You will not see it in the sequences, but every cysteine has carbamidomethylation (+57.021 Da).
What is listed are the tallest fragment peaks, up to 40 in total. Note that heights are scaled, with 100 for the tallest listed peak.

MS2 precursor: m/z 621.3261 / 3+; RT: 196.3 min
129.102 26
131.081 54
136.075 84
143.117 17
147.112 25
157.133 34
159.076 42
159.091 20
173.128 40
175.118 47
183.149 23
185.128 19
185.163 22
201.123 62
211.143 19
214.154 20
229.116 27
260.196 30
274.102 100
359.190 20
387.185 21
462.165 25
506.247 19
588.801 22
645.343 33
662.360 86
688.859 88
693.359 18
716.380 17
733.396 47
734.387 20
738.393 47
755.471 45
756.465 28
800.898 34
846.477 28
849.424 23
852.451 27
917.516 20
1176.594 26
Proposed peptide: SADLVSLGSDALAPFDRK (prob. 0.99)
Chemical formula: C81H132N22O28
Precursor mass error: -0.9 ppm
Bonds covered: 11 of 17
Precursor neutral mass: 1860.956 Da
Order taken from the database: S1-A2, G8-D10, P14-R17
Ions assigned:
  129.10 y1-H2O
  131.08 a2
  147.11 y1
  157.13 int AL-CO
  159.08 b2
  173.13 int SL-CO
  185.13 int AL
  201.12 int SL
  229.12 int DL
  274.10 b3
  359.19 a4
  387.19 b4
  588.80 y11++
  645.34 y12++
  662.36 y5
  688.86 y13++
  733.40 y6
  738.39 y14++
  846.48 y7
  849.42 b17-H2O++
  852.45 y16++
  917.52 y8
  1176.59 y11

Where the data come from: Protease for the digest: trypsin. Note that the data were acquired on Q Exactive with HCD fragmentation.